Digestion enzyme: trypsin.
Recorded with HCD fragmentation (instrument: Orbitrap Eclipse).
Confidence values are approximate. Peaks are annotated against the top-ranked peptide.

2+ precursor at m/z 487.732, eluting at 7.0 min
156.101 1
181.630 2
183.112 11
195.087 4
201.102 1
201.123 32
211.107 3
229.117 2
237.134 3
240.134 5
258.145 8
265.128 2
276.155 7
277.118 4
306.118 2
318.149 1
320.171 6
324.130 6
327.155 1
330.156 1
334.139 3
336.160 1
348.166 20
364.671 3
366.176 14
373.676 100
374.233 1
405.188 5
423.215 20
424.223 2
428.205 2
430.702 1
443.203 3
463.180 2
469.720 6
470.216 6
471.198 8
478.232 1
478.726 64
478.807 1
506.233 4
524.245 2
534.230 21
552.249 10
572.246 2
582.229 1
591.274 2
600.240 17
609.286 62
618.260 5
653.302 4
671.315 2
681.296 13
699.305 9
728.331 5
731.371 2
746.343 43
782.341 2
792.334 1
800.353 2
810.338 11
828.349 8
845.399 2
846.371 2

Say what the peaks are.
| m/z | ion |
|---|---|
| 195.09 | int(HG) |
| 201.12 | a2 |
| 211.11 | b2-H2O |
| 229.12 | b2 |
| 237.13 | int(VH) |
| 258.15 | y2-H2O |
| 276.16 | y2 |
| 277.12 | int(EF) |
| 306.12 | int(HGE-H2O) |
| 324.13 | int(HGE) |
| 334.14 | int(GEF) |
| 348.17 | b3-H2O |
| 364.67 | y6-H2O²⁺ |
| 366.18 | b3 |
| 373.68 | y6²⁺ |
| 405.19 | b4-H2O |
| 463.18 | int(GEFE) |
| 471.20 | int(HGEF) |
| 478.73 | precursor-H2O²⁺ |
| 534.23 | b5-H2O |
| 591.27 | y5-H2O |
| 609.29 | y5 |
| 671.32 | a6 |
| 681.30 | b6-H2O |
| 699.31 | b6 |
| 728.33 | y6-H2O |
| 746.34 | y6 |
| 800.35 | a7 |
| 810.34 | b7-H2O |
| 828.35 | b7 |

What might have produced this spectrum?
EVHGEFEK
Assignment confidence: very strong, 99%
Alternative assignments: nothing close